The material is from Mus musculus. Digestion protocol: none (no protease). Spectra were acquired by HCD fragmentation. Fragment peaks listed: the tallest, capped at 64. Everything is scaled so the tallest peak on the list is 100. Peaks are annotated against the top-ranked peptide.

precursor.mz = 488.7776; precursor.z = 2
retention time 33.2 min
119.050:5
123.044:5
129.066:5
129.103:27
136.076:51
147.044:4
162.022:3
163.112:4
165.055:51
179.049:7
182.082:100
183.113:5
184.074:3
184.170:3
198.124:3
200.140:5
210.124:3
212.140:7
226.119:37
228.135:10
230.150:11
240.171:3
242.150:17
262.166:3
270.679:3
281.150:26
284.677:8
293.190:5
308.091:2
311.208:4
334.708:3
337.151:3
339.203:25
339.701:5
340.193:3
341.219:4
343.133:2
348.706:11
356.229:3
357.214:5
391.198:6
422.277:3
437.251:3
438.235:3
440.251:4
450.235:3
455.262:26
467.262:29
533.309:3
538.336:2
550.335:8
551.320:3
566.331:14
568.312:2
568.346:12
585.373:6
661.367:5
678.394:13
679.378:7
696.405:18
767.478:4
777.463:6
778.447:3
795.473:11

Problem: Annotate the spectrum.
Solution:
136.076 Imm-Y
182.082 y_1
198.124 internal-PQ-CO
212.140 b_2-H2O
226.119 internal-PQ
228.135 b_4++
230.150 b_2
242.150 internal-QI
281.150 y_2
284.677 b_5++
339.203 internal-PQI
339.701 b_6-H2O++
340.193 b_6-NH3++
341.219 internal-IQV
348.706 b_6++
391.198 y_3-H2O
437.251 b_4-H2O
438.235 b_4-NH3
440.251 internal-TPQI
455.262 b_4
467.262 internal-PQIQ
550.335 b_5-H2O
551.320 b_5-NH3
566.331 internal-PQIQV
568.346 b_5
678.394 b_6-H2O
679.378 b_6-NH3
696.405 b_6
767.478 a_7
777.463 b_7-H2O
778.447 b_7-NH3
795.473 b_7

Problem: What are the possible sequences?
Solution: KTPQIQVY
Est. probability: 0.99
Competing matches: -

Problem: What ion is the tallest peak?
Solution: The ion at m/z 182.082 is y_1, corresponding to the last residue (Y), charge 1+.

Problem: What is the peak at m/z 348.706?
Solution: The ion b_6++ gives the peak at m/z 348.706; it corresponds to the first 6 residues (KTPQIQ), charge 2+.